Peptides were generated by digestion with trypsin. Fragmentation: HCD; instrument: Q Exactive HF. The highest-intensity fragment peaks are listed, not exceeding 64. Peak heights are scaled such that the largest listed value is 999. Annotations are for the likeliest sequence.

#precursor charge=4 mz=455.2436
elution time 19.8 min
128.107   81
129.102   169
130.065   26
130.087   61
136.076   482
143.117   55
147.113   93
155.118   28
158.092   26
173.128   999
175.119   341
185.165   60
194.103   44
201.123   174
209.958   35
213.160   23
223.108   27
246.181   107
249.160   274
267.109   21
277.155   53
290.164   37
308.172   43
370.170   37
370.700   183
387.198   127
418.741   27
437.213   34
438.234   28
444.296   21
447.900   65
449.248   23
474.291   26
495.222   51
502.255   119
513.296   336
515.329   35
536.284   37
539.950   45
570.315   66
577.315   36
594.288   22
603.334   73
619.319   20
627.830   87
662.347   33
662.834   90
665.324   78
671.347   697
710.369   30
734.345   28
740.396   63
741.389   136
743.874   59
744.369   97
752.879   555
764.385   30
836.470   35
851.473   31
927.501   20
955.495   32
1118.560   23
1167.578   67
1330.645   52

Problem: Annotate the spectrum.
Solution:
175.12,y1 +R
387.20,y3 +PD
194.10,y3^2+
741.39,y7
449.25,y8^2+ +R
513.30,y9^2+ +K
570.32,y10^2+ +N
627.83,y11^2+ +S[+27.9949]
671.35,y12^2+ +S
447.90,y12^3+
752.88,y13^2+ +Y
502.26,y13^3+
539.95,y14^3+ +I
201.12,b2 +TV
158.09,y1-NH3
370.17,y3-NH3
619.32,y11-NH3^2+
662.35,y12-H2O^2+
662.83,y12-NH3^2+
743.87,y13-H2O^2+
744.37,y13-NH3^2+
173.13,a2
185.17,int. VI-CO
213.16,int. VI
249.16,int. IY-CO
277.16,int. IY
136.08,imm Y

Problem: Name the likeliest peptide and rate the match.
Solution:
  TVIYSS[+27.9949]NKRPSGIPDR, probability 85%

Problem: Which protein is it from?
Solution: Ig-like domain-containing protein (A0A452RJH1, Ursus americanus), residues 48 to 63.

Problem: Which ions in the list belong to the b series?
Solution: b2.

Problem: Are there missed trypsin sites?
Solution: Yes; the enzyme missed 1, after K8.